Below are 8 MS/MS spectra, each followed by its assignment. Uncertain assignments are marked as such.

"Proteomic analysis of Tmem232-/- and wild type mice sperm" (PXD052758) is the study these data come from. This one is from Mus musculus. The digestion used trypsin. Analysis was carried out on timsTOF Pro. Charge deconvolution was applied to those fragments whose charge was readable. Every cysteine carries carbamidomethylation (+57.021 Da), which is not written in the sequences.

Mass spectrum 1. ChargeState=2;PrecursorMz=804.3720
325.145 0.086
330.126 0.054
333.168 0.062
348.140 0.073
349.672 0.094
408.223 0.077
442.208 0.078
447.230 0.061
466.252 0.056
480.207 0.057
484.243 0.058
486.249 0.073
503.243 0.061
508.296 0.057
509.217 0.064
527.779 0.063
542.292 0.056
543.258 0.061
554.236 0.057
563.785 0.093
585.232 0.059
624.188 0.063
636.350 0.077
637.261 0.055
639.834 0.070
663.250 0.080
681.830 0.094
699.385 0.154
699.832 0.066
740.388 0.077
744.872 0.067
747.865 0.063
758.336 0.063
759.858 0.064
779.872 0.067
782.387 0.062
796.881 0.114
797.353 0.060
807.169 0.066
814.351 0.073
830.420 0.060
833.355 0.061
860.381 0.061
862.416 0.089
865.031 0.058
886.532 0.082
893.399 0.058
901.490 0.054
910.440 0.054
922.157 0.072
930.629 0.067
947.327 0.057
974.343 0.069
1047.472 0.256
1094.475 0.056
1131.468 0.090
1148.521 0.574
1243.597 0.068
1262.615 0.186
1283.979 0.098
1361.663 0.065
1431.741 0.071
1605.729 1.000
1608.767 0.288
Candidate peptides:
1. NMTITGCMLTFYR	0.90
Precursor error: -0.7 ppm
Cleavages seen: 5 of 12
Taxon: Mus musculus
Peak assignments: 1148.521: y9, 1047.472: y8, 699.385: y5, 681.830: y11++, 442.208: b4-H2O, 1243.597: y10-H2O, 543.258: b5-H2O, 830.420: y6

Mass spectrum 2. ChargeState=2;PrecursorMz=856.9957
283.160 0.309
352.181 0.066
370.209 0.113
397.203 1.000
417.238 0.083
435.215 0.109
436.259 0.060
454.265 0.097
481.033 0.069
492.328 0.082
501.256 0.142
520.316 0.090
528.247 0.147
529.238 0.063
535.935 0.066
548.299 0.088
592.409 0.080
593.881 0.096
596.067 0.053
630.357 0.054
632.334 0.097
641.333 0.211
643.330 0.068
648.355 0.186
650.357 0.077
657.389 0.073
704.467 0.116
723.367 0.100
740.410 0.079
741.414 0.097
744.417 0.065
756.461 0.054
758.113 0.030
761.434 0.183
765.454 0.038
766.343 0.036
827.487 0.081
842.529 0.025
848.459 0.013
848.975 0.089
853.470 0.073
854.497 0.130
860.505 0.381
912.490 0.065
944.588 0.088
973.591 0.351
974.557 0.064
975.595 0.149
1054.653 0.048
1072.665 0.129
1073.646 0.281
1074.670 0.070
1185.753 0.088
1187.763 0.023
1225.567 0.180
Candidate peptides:
1. LLGN[Ammonia-loss]M[Oxidation]IVIVLGHHLGK	0.35
2. another sequence or form	0.65
Peak assignments: 860.505: y8, 973.591: y9, 641.333: b6, 648.355: y6, 761.434: y7, 528.247: b5, 1072.665: y10, 723.367: b7-NH3, 1185.753: y11, 740.410: b7, 853.470: b8, 744.417: y7-NH3, 630.357: b12++

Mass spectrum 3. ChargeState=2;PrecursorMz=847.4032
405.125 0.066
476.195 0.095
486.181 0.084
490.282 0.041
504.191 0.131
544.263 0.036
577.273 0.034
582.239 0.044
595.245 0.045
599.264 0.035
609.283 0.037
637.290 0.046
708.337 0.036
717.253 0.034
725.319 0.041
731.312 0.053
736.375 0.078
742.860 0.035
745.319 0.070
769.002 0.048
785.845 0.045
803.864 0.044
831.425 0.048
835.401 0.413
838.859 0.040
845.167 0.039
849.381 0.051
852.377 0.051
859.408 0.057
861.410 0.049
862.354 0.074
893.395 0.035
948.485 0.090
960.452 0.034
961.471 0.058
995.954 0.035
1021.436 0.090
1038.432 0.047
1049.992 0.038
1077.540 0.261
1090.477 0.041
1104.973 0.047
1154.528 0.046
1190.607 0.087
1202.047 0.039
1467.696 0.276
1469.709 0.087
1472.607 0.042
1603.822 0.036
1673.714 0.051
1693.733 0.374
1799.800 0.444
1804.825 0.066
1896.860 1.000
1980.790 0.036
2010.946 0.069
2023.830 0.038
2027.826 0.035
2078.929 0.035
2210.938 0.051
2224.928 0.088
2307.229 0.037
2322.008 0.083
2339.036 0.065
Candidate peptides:
1. SSDDVIELTPSNFNR	0.90
Precursor error: -2.2 ppm
Cleavages seen: 6 of 14
Taxon: Mus musculus
Peak assignments: 835.401: y7, 1077.540: y9, 504.191: b5, 476.195: a5, 948.485: y8, 1190.607: y10, 486.181: b5-H2O, 405.125: b4, 859.408: b8, 599.264: b6-H2O, 960.452: b9

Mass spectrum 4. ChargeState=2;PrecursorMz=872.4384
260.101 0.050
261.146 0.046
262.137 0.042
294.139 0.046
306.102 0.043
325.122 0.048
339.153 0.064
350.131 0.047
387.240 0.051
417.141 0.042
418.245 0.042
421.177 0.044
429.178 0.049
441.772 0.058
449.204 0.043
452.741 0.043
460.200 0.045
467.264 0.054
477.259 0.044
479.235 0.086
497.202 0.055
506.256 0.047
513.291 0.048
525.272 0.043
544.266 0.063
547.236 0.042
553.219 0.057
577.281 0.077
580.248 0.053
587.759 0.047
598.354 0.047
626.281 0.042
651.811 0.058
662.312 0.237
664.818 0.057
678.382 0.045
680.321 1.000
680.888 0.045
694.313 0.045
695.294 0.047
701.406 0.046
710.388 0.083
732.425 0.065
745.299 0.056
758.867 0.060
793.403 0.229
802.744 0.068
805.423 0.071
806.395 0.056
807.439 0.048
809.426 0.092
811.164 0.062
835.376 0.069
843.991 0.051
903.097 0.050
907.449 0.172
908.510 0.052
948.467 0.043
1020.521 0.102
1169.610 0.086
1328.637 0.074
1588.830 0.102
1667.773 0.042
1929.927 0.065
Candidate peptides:
1. VLGFCFLNLPSN[Deamidated]FSK	0.75
2. another sequence or form	0.25
Peak assignments: 680.321: y6, 662.312: y6-H2O, 793.403: y7, 907.449: y8, 1020.521: y9, 577.281: b5, 350.131: internal SN[Deamidated]F

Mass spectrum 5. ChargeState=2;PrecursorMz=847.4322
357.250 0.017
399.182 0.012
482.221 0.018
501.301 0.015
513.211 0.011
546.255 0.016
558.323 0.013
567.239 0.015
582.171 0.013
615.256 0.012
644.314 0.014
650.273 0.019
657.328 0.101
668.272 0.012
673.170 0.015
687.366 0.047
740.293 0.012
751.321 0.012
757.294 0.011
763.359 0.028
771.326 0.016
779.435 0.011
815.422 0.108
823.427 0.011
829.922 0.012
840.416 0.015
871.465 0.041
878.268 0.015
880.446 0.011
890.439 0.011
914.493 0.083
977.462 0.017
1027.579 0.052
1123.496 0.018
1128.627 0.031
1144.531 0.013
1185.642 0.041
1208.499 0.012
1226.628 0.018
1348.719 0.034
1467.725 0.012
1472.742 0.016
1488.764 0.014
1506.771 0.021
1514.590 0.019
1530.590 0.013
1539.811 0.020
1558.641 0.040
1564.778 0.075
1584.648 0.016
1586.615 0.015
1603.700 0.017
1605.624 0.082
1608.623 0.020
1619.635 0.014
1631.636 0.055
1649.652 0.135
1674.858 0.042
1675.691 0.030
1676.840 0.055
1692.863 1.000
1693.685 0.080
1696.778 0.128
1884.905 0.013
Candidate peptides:
1. KPGPFGSQDTYINIR at M+1	0.45
2. DLDAAHERQVRDLR	0.20
3. another sequence or form	0.35
The fragments do not clearly separate these candidates.
Peak assignments (first sequence): 1692.863: p, 657.328: y11++, 1564.778: y14, 1467.725: y13, 779.435: y6

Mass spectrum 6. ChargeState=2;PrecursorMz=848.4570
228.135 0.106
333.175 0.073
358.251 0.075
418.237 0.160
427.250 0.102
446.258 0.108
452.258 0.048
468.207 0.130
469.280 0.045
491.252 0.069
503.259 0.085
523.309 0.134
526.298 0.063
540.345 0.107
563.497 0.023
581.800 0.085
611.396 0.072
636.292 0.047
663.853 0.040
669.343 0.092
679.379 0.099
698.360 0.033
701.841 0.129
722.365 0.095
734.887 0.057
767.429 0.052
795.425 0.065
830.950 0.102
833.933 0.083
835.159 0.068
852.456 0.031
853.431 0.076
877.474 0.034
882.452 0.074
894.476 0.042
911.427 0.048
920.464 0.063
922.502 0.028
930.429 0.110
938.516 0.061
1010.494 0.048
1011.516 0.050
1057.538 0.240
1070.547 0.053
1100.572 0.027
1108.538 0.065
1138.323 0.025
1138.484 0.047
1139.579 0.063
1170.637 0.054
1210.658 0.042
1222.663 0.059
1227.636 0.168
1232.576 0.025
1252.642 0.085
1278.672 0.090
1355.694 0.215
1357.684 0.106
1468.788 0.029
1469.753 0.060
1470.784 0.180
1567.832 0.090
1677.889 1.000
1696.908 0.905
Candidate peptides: unassigned

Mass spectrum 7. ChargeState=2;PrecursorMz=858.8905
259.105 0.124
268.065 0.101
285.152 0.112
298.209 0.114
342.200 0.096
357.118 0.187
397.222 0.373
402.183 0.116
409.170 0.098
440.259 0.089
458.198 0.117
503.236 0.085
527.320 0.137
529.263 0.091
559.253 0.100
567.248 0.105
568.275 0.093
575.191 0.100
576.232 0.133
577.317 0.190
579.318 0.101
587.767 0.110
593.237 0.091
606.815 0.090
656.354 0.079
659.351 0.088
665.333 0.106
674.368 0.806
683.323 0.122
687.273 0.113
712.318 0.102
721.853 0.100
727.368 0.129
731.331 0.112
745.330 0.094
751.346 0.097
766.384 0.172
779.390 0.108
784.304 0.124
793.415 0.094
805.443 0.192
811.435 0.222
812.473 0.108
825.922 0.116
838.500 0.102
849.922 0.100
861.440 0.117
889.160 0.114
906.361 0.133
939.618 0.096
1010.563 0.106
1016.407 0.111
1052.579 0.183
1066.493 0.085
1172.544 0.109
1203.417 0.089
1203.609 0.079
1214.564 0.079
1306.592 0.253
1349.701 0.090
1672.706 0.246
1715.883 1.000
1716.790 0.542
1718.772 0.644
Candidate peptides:
1. DCTQCLQHPWLMK	0.65
2. another sequence or form	0.35
Peak assignments: 674.368: y5, 1716.790: p, 811.435: y6, 577.317: y4, 1052.579: y8, 906.361: b7, 606.815: y9++

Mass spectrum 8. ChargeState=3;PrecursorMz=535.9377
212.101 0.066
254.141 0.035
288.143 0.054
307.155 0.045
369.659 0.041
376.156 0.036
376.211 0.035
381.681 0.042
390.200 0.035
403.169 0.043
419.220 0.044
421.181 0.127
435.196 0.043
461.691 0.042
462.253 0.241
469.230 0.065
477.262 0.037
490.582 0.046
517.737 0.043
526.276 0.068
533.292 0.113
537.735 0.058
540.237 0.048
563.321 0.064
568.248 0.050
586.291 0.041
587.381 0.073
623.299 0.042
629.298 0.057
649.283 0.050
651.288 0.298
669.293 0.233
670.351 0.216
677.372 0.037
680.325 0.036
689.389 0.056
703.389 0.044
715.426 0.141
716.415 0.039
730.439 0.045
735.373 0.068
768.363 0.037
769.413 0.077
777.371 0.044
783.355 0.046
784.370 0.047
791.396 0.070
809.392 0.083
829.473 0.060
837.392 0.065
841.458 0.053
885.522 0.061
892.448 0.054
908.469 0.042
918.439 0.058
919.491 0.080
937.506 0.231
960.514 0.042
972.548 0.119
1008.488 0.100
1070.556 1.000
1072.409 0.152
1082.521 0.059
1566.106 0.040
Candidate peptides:
1. HPADFTPAVHASLDK	0.99
Precursor error: -2.1 ppm
Cleavages seen: 7 of 14
Peak assignments: 651.288: b6-H2O, 462.253: y4, 669.293: b6, 937.506: y9, 670.351: y6, 421.181: b4, 533.292: y5, 809.392: a8, 919.491: y9-H2O, 769.413: y7, 837.392: b8, 918.439: b9-H2O, 288.143: b3-H2O, 568.248: b5, 403.169: b4-H2O, 376.211: y7-H2O++